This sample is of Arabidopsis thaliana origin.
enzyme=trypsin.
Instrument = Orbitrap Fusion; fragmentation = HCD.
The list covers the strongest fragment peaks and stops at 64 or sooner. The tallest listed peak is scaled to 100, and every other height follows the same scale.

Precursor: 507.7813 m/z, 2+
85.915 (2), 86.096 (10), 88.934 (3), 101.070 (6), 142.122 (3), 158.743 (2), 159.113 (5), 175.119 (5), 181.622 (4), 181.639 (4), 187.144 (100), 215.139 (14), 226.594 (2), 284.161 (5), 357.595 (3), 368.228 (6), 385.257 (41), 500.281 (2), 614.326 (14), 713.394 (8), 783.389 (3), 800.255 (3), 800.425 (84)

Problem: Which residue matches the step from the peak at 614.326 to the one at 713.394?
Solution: The match is valine (V): gap 99.068, residue mass 99.068.

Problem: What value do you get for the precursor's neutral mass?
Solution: In daltons, 1013.548, from (m/z − 1.00728) × 2.

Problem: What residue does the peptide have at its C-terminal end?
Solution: R = arginine.

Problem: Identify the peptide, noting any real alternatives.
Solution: TISVNDPLR
Estimated confidence: near certain, 99%

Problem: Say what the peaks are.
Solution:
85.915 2 n/a
86.096 10 Imm-L/I
88.934 3 n/a
101.070 6 n/a
142.122 3 n/a
158.743 2 n/a
159.113 5 n/a
175.119 5 y1
181.622 4 n/a
181.639 4 n/a
187.144 100 a2
215.139 14 b2
226.594 2 n/a
284.161 5 b3-H2O
357.595 3 n/a
368.228 6 y3-NH3
385.257 41 y3
500.281 2 y4
614.326 14 y5
713.394 8 y6
783.389 3 n/a
800.255 3 n/a
800.425 84 y7

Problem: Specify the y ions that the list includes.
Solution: y1, y3, y4, y5, y6 and y7.